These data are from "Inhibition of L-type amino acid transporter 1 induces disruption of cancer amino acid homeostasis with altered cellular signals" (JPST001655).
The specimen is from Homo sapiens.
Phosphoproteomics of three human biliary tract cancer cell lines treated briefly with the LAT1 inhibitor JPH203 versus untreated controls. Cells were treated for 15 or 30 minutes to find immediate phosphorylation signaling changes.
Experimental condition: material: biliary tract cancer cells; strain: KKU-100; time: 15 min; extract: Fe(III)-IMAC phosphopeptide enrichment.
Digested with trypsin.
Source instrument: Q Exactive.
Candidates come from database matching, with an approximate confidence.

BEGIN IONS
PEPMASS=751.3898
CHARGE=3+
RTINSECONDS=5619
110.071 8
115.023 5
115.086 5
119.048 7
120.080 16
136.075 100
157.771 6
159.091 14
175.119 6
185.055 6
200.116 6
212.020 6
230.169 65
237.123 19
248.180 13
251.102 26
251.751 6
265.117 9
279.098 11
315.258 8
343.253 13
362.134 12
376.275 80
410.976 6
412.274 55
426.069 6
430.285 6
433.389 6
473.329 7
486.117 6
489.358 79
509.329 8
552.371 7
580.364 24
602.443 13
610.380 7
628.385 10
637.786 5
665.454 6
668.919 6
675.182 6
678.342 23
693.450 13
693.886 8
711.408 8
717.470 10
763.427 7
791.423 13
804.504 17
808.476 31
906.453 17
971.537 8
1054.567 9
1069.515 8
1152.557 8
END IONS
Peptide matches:
* [+229.1629]-IS[+79.9663]PAIDYTYDSDILK[+229.1629] (confidence 99%)
Elemental formula: C94[13C]8H161N18[15N]2O34P; Monoisotopic mass: 2251.1431 Da; Precursor error: +2.0 ppm; Matched intensity: 75%; Backbone bonds with an ion: 10 of 14; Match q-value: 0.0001; Species: Homo sapiens
What each peak is: 136.075 (immonium Y); 230.169 (cleaved tag); 237.123 (internal-YT-CO); 251.102 (internal-DY-CO); 265.117 (internal-YT); 279.098 (internal-DY); 315.258 (a1); 343.253 (b1); 376.275 (y1); 412.274 (b2-H3PO4); 489.358 (y2); 509.329 (b3-H3PO4); 580.364 (b4-H3PO4); 602.443 (y3); 678.342 (b4); 693.450 (b5-H3PO4); 717.470 (y4); 763.427 (a5); 791.423 (b5); 804.504 (y5); 808.476 (b6-H3PO4); 906.453 (b6); 971.537 (b7-H3PO4); 1069.515 (b7); 1152.557 (b8-H2O)